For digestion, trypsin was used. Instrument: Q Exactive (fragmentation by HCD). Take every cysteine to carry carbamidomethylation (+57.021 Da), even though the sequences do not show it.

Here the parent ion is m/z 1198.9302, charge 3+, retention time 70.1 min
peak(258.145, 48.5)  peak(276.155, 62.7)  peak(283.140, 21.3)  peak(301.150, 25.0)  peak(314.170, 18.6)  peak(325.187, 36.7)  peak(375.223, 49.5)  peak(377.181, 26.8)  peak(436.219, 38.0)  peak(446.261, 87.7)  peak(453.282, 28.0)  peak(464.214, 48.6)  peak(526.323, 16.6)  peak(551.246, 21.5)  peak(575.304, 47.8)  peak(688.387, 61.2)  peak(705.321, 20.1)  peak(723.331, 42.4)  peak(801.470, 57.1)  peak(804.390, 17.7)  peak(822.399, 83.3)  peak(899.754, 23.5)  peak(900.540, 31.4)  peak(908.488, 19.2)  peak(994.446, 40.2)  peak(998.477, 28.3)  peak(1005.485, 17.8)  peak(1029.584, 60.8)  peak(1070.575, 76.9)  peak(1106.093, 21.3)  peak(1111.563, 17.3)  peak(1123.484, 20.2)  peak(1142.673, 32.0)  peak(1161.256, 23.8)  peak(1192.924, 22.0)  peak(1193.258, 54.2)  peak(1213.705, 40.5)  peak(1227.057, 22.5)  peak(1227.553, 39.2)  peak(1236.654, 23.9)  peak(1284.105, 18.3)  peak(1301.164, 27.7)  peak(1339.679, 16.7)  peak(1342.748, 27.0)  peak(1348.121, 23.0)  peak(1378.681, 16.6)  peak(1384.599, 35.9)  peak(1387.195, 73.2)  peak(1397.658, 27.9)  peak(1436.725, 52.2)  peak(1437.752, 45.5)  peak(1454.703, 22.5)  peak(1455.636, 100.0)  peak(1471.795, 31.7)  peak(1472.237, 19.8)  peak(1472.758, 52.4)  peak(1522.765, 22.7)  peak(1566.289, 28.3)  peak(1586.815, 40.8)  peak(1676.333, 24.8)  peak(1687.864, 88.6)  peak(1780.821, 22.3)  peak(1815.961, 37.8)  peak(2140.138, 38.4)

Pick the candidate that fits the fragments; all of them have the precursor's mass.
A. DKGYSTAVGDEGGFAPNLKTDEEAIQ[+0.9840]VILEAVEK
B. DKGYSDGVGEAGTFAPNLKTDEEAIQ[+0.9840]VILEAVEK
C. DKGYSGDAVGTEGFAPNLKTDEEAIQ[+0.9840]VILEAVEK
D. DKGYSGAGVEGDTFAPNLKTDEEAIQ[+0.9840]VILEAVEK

Answer: A, DKGYSTAVGDEGGFAPNLKTDEEAIQ[+0.9840]VILEAVEK. Series b and y, matched ions: 39 for A, 32 for B, 31 for C and 30 for D.

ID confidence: almost certain, 99%
Labelled peaks:
| m/z | ion |
|---|---|
| 276.155 | y2 |
| 375.223 | y3 |
| 446.261 | y4 |
| 575.304 | y5 |
| 688.387 | y6 |
| 801.470 | y7 |
| 900.540 | y8 |
| 1029.584 | y9 |
| 1142.673 | y10 |
| 1213.705 | y11 |
| 1342.748 | y12 |
| 1471.795 | y13 |
| 1586.815 | y14 |
| 1687.864 | y15 |
| 1815.961 | y16 |
| 908.488 | y16^2+ |
| 2140.138 | y19 |
| 1070.575 | y19^2+ |
| 1106.093 | y20^2+ |
| 1236.654 | y23^2+ |
| 1301.164 | y24^2+ |
| 1387.195 | y26^2+ |
| 1436.725 | y27^2+ |
| 1472.237 | y28^2+ |
| 1522.765 | y29^2+ |
| 1566.289 | y30^2+ |
| 1676.333 | y32^2+ |
| 301.150 | b3 |
| 464.214 | b4 |
| 551.246 | b5 |
| 723.331 | b7 |
| 822.399 | b8 |
| 994.446 | b10 |
| 1123.484 | b11 |
| 1384.599 | b14 |
| 1455.636 | b15 |
| 1227.057 | b24^2+ |
| 1348.121 | b26^2+ |
| 1397.658 | b27^2+ |
| 258.145 | y2-18 |
| 1378.681 | y26-17^2+ |
| 283.140 | b3-18 |
| 705.321 | b7-18 |
| 804.390 | b8-18 |
| 436.219 | a4 |
| 1192.924 | precursor-18^3+ |
| 1193.258 | precursor-17^3+ |
| 314.170 | int(EAI) |
| 325.187 | int(PNL) |
| 453.282 | int(PNLK) |
| 1227.553 | b24^2+ iso1 |